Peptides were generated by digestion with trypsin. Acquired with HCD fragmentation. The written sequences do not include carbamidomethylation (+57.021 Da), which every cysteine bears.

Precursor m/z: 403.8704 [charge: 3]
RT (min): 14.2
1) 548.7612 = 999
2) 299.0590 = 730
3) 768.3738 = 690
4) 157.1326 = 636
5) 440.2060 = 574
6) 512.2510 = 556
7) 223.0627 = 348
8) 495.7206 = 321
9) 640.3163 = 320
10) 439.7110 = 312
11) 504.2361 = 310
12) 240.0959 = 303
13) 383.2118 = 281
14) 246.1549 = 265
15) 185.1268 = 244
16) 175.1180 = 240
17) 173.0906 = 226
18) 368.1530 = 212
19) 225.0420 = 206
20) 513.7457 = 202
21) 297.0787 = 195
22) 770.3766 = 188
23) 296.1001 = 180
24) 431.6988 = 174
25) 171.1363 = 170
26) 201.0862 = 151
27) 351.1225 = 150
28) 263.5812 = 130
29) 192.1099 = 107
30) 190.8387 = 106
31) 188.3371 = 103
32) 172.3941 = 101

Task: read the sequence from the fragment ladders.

Precursor m/z 403.8704, charge 3+, neutral mass 1208.589 Da.

Start at 19.018 (water plus a proton) and follow the y series from the C-terminus:
y1 175.1180: +156.1002 = R
y2 246.1549: +71.0369 = A
y3 383.2118: +137.0569 = H
y4 512.2510: +129.0392 = a mass that would fit E
y5 640.3163: +128.0653 = Q
y6 768.3738: +128.0575 = Q
Remaining mass between the last y ion and MH+: 441.22 = a gap that this step does not resolve

Together the steps give (441.22 Da)QQ(129.0392 Da)HAR, with each open stretch written as its mass.

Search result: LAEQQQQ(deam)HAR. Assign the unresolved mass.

Gap 441.22 -> LAEQ (441.222)
Gap 129.0392 -> Q(deam) (129.043)
The peptide's calculated mass is 1208.590 Da.

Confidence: probable, 95%
Annotated peaks:
- y1, 175.1180
- y2, 246.1549
- y3, 383.2118
- y3²⁺, 192.1099
- y4, 512.2510
- y5, 640.3163
- y6, 768.3738
- y9²⁺, 548.7612
- b2, 185.1268
- y7-NH3²⁺, 440.2060
- y8-H2O²⁺, 504.2361
- a2, 157.1326
- int. AE-CO, 173.0906
- int. AE, 201.0862